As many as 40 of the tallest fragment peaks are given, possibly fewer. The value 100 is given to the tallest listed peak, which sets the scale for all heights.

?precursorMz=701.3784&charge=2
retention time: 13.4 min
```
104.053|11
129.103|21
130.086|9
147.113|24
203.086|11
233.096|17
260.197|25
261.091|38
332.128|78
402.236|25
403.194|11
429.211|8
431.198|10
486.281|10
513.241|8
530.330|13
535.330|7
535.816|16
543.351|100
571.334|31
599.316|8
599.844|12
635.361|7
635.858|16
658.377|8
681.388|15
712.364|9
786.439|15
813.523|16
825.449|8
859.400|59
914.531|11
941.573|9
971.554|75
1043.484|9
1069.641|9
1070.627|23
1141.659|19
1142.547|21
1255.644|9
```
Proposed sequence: MEAVGKQDPSVIK
P(correct): 0.99
Modified residues: none
Theoretical neutral mass: 1400.7334 Da
Explained intensity: 81%
Bonds covered: 11 of 12
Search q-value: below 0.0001
Organism: Methanococcus maripaludis
Annotation:
```
104.053|11 Imm-M
129.103|21 y(1)-H2O
130.086|9 y(1)-NH3
147.113|24 y(1)
203.086|11 unknown
233.096|17 a(2)
260.197|25 y(2)
261.091|38 b(2)
332.128|78 b(3)
402.236|25 unknown
403.194|11 unknown
429.211|8 int. GKQD
431.198|10 b(4)
486.281|10 y(9)++
513.241|8 b(10)-H2O++
530.330|13 unknown
535.330|7 unknown
535.816|16 y(10)++
543.351|100 y(5)
571.334|31 y(11)++
599.316|8 unknown
599.844|12 unknown
635.361|7 unknown
635.858|16 y(12)++
658.377|8 y(6)
681.388|15 unknown
712.364|9 unknown
786.439|15 y(7)
813.523|16 unknown
825.449|8 unknown
859.400|59 b(8)
914.531|11 y(8)
941.573|9 unknown
971.554|75 y(9)
1043.484|9 b(10)
1069.641|9 unknown
1070.627|23 y(10)
1141.659|19 y(11)
1142.547|21 b(11)
1255.644|9 b(12)
```
Likely also present: MAEGAQLAVKPSAK, 2+, precursor 700.88. Ions: b(2) = 203.086, y(4) = 402.236, y(5) = 530.330, y(8) = 813.523, y(11) = 1069.641

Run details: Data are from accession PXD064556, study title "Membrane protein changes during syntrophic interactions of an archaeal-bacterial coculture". Organisms in this study: Nitratidesulfovibrio vulgaris str. Hildenborough and Methanococcus maripaludis S2. Sample conditions: treatment: monoculture; material: whole cells; medium: CCMA medium, anaerobic, 37 °C; time: stationary phase. The peptides come from proteins digested with trypsin. The fragmentation method was HCD, and the measurements were made on Orbitrap Exploris 480.